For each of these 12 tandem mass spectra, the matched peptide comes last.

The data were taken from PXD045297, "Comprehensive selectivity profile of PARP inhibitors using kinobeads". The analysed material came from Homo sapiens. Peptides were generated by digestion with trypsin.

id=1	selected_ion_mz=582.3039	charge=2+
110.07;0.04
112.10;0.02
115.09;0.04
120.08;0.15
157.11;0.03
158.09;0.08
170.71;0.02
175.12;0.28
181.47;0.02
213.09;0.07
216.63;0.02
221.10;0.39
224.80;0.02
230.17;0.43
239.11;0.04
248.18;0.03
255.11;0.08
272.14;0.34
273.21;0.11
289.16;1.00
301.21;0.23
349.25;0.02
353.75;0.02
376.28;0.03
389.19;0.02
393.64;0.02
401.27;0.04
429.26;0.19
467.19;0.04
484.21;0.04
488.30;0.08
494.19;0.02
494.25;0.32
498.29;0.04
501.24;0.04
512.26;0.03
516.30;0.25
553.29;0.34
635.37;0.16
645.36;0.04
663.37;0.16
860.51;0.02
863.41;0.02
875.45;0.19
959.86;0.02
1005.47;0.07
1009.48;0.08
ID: [TMT6plex]-AQSFPDNR
ID confidence: firm
Intensity explained: 69%
Peak identities:
  120.08 imm F
  157.11 y1-H2O
  158.09 y1-NH3
  175.12 y1
  213.09 int. PD
  230.17 whole tag
  272.14 y2-NH3
  273.21 a1
  289.16 y2
  301.21 b1
  401.27 a2
  429.26 b2
  484.21 y4-NH3
  488.30 a3
  498.29 b3-H2O
  501.24 y4
  516.30 b3
  635.37 a4
  645.36 b4-H2O
  663.37 b4
  875.45 b6

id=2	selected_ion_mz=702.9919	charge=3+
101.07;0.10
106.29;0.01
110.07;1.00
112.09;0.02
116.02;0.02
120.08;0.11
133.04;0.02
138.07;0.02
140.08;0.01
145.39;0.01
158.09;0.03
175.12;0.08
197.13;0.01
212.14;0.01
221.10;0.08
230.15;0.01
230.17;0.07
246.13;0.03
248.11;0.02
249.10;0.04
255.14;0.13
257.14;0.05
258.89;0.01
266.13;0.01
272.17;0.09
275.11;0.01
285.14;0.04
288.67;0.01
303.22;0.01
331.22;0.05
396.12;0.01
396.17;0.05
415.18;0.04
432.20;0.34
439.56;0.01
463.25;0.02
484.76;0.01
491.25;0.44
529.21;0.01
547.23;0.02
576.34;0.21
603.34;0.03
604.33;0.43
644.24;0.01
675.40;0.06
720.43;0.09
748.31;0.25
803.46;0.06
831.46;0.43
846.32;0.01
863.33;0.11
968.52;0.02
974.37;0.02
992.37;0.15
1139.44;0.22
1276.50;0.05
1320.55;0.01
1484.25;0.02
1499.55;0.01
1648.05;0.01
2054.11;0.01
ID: [TMT6plex]-TC[Carbamidomethyl]IVQHFEDSNDC[Carbamidomethyl]PR
ID confidence: firm
Intensity explained: 87%
Peak identities:
  101.07 imm Q
  110.07 imm H
  112.09 imm R-NH3
  120.08 imm F
  133.04 imm C(cam)
  158.09 y1-NH3
  175.12 y1
  230.17 whole tag
  255.14 y2-NH3
  257.14 int. HF-CO
  266.13 int. QH
  272.17 y2
  285.14 int. HF
  303.22 a1
  331.22 b1
  415.18 y3-NH3
  432.20 y3
  463.25 a2
  484.76 b6++
  491.25 b2
  547.23 y4
  576.34 a3
  604.33 b3
  748.31 y6
  803.46 a5
  831.46 b5
  863.33 y7
  968.52 b6
  974.37 y8-H2O
  992.37 y8
  1139.44 y9
  1276.50 y10

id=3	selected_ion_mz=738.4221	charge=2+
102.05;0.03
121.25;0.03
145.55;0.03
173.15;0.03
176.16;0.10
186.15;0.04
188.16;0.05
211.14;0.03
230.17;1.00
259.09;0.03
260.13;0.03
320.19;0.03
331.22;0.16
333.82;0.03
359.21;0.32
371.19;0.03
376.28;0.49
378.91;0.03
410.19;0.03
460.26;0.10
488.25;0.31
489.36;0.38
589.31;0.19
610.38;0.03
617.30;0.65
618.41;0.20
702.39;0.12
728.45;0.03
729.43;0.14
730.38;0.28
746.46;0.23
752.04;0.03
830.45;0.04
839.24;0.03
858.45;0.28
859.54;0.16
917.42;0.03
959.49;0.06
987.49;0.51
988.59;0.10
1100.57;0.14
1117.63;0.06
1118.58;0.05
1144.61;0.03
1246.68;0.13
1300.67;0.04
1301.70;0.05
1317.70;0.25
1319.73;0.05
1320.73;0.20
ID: [TMT6plex]-EEEIQELK[TMT6plex]
ID confidence: firm
Intensity explained: 80%
Peak identities:
  102.05 imm E
  230.17 whole tag
  259.09 int. EE
  331.22 a1
  359.21 b1
  371.19 int. EIQ
  376.28 y1
  460.26 a2
  488.25 b2
  489.36 y2
  589.31 a3
  617.30 b3
  618.41 y3
  702.39 a4
  728.45 y4-H2O
  730.38 b4
  746.46 y4
  830.45 a5
  858.45 b5
  859.54 y5
  959.49 a6
  987.49 b6
  988.59 y6
  1100.57 b7
  1117.63 y7

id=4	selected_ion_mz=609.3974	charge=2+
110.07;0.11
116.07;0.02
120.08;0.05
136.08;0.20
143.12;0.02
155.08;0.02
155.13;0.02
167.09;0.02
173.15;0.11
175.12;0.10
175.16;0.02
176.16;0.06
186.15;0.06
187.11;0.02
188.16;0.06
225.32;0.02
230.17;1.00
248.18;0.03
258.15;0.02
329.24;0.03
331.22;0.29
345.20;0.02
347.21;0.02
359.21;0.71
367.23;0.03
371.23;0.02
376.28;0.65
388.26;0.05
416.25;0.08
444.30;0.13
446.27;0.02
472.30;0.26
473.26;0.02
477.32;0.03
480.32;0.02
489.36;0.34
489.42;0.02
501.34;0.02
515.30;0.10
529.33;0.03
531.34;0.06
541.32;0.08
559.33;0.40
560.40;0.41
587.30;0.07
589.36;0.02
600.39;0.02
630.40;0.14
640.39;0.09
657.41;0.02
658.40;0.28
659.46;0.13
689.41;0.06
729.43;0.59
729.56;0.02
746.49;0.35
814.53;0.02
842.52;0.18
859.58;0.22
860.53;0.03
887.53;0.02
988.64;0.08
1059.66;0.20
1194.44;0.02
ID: [TMT6plex]-EISVAIK[TMT6plex]
ID confidence: firm
Intensity explained: 77%
Peak identities:
  187.11 int. SV
  230.17 whole tag
  258.15 int. SVA
  331.22 a1
  359.21 b1
  371.23 int. ISVA
  376.28 y1
  444.30 a2
  472.30 b2
  489.36 y2
  531.34 a3
  541.32 b3-H2O
  559.33 b3
  560.40 y3
  600.39 parent-H2O++
  630.40 a4
  640.39 b4-H2O
  658.40 b4
  659.46 y4
  729.43 b5
  746.49 y5
  814.53 a6
  842.52 b6
  859.58 y6

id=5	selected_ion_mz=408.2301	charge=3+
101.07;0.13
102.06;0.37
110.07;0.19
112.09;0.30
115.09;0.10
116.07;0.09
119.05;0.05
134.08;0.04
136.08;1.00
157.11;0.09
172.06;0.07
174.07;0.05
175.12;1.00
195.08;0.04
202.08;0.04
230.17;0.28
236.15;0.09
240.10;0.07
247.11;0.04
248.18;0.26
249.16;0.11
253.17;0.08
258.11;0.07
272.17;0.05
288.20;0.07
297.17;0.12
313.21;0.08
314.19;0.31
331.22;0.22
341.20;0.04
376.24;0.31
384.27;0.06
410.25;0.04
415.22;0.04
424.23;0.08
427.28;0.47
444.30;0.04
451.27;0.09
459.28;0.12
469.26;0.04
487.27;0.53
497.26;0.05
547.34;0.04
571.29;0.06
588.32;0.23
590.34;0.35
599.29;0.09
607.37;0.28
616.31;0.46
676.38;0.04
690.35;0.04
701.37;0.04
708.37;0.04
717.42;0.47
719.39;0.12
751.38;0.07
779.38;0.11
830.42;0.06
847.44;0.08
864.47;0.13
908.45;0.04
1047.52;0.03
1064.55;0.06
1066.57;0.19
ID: [TMT6plex]-EQEYIRR
ID confidence: firm
Intensity explained: 69%
Peak identities:
  101.07 imm Q
  102.06 imm E
  112.09 imm R-NH3
  136.08 imm Y
  157.11 y1-H2O
  175.12 y1
  230.17 whole tag
  240.10 int. QE-H2O
  258.11 int. QE
  313.21 y2-H2O
  314.19 y2-NH3
  331.22 y2
  424.23 y6-NH3++
  427.28 y3-NH3
  444.30 y3
  459.28 a2
  469.26 b2-H2O
  487.27 b2
  588.32 a3
  590.34 y4-NH3
  599.29 b3-NH3
  607.37 y4
  616.31 b3
  719.39 y5-NH3
  751.38 a4
  779.38 b4
  847.44 y6-NH3
  864.47 y6

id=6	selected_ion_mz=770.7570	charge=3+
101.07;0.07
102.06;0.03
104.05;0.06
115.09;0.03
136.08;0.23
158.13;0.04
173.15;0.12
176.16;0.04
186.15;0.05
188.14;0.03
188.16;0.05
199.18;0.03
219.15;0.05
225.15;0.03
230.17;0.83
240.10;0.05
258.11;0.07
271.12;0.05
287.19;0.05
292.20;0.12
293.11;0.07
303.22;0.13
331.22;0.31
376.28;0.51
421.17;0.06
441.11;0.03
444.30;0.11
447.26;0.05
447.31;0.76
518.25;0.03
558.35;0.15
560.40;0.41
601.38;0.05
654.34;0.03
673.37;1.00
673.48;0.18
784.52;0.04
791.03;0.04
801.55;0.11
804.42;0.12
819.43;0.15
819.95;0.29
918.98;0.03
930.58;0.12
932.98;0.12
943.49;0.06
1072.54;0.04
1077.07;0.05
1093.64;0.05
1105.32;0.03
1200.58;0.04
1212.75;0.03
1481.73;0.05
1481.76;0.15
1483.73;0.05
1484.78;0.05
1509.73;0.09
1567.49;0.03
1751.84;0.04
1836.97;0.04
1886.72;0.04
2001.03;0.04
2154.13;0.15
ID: [TMT6plex]-TLNDMRQEYEQLIAK[TMT6plex]
ID confidence: firm
Intensity explained: 72%
Peak identities:
  101.07 imm Q
  102.06 imm E
  104.05 imm M
  136.08 imm Y
  230.17 whole tag
  240.10 int. QE-H2O
  258.11 int. QE
  293.11 int. EY
  303.22 a1
  331.22 b1
  376.28 y1
  421.17 int. QEY
  444.30 b2
  447.31 y2
  558.35 b3
  560.40 y3
  673.37 b4
  673.48 y4
  784.52 y5-NH3
  801.55 y5
  804.42 b5
  930.58 y6
  943.49 b6-NH3
  1093.64 y7
  1200.58 b8-NH3
  1481.73 a10
  1509.73 b10

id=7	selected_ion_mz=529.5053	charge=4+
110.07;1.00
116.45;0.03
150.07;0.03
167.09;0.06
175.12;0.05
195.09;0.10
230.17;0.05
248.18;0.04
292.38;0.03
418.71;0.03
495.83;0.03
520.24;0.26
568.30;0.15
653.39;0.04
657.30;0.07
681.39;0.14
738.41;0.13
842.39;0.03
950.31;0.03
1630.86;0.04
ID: [TMT6plex]-HGSGLGHSSSHGQHGSGSGR
ID confidence: good
Intensity explained: 89%
Peak identities:
  110.07 imm H
  167.09 int. GH-CO
  175.12 y1
  195.09 int. GH
  230.17 whole tag
  520.24 y6
  568.30 b4
  653.39 a5
  657.30 y7
  681.39 b5
  738.41 b6
  842.39 y9

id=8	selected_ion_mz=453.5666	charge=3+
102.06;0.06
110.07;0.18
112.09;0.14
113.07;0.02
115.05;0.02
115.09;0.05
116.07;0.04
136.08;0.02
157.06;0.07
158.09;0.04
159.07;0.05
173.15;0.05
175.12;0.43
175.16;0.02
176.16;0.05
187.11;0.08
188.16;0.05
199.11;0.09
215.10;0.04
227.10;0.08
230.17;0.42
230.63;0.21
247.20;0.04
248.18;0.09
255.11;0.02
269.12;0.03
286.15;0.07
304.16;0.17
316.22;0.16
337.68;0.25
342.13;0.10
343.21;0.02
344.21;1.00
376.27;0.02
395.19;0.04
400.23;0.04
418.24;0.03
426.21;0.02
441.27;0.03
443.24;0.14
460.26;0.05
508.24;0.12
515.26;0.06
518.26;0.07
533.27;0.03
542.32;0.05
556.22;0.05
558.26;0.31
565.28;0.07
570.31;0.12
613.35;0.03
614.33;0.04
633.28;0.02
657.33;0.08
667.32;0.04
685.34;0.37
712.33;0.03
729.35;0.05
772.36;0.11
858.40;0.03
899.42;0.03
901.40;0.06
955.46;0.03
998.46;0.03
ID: [TMT6plex]-NPEDVDRER
ID confidence: firm
Intensity explained: 78%
Peak identities:
  102.06 imm E
  112.09 imm R-NH3
  158.09 y1-NH3
  175.12 y1
  187.11 int. DV-CO
  199.11 int. PE-CO
  215.10 int. DV
  227.10 int. PE
  230.17 whole tag
  230.63 y3++
  286.15 y2-H2O
  304.16 y2
  316.22 a1
  337.68 y5++
  342.13 int. PED
  344.21 b1
  395.19 y6++
  441.27 b2
  443.24 y3-NH3
  460.26 y3
  508.24 y8++
  542.32 a3
  556.22 int. PEDVD
  558.26 y4-NH3
  570.31 b3
  657.33 y5-NH3
  667.32 b4-H2O
  685.34 b4
  712.33 int. PEDVDR
  772.36 y6-NH3
  899.42 b6
  901.40 y7-NH3

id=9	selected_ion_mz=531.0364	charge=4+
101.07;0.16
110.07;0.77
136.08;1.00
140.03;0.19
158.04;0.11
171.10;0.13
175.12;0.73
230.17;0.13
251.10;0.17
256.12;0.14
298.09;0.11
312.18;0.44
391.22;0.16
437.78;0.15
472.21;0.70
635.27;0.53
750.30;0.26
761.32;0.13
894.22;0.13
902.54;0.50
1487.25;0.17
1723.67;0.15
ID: [TMT6plex]-RLFQQILSGVDYC[Carbamidomethyl]HR
ID confidence: good
Intensity explained: 77%
Peak identities:
  101.07 imm Q
  110.07 imm H
  136.08 imm Y
  175.12 y1
  230.17 whole tag
  298.09 int. C[Carbamidomethyl]H
  312.18 y2
  472.21 y3
  635.27 y4
  750.30 y5
  902.54 b5

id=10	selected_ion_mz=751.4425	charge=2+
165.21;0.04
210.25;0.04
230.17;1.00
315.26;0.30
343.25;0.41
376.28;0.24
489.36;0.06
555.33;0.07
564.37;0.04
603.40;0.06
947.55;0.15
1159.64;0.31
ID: [TMT6plex]-LPDGTWNLK[TMT6plex]
ID confidence: firm
Intensity explained: 96%
Peak identities:
  230.17 whole tag
  315.26 a1
  343.25 b1
  376.28 y1
  489.36 y2
  555.33 b3
  603.40 y3
  947.55 y6
  1159.64 y8

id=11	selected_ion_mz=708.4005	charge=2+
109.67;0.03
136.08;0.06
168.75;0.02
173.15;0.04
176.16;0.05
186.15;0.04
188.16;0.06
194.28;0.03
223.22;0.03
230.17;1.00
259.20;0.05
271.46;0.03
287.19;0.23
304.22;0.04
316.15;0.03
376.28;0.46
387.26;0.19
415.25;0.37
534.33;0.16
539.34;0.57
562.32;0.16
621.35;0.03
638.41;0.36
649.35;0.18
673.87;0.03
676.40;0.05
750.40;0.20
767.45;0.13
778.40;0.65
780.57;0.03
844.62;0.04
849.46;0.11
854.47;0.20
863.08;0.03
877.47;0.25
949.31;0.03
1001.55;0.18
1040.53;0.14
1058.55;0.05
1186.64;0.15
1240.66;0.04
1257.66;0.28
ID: [TMT6plex]-GQFSEVYK[TMT6plex]
ID confidence: firm
Intensity explained: 84%
Peak identities:
  136.08 imm Y
  230.17 whole tag
  259.20 a1
  287.19 b1
  316.15 int. SEV
  376.28 y1
  387.26 a2
  415.25 b2
  534.33 a3
  539.34 y2
  562.32 b3
  621.35 a4
  638.41 y3
  649.35 b4
  750.40 a5
  767.45 y4
  778.40 b5
  849.46 a6
  854.47 y5
  877.47 b6
  1001.55 y6
  1040.53 b7

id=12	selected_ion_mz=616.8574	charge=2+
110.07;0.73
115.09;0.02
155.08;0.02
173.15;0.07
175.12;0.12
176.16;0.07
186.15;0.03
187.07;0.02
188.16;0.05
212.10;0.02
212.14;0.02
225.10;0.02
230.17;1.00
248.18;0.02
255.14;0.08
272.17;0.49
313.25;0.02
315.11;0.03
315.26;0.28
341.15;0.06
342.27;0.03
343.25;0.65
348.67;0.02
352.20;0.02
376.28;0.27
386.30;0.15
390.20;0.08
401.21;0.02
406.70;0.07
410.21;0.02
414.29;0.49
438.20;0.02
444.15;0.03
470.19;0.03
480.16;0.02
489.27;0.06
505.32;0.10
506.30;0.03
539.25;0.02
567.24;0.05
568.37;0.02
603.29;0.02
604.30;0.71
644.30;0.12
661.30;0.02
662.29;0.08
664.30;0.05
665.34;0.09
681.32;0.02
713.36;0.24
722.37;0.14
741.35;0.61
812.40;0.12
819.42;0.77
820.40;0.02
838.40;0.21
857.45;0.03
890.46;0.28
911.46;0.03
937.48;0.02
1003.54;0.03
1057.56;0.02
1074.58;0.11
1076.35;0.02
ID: [TMT6plex]-LAPGC[Carbamidomethyl]EK[TMT6plex]
ID confidence: good
Intensity explained: 47%
Peak identities:
  230.17 whole tag
  315.11 int. PGC[Carbamidomethyl]
  315.26 a1
  343.25 b1
  376.28 y1
  386.30 a2
  401.21 y5-H2O++
  414.29 b2
  444.15 int. PGC[Carbamidomethyl]E
  505.32 y2
  568.37 b4
  722.37 y4
  819.42 y5
  857.45 b6
  890.46 y6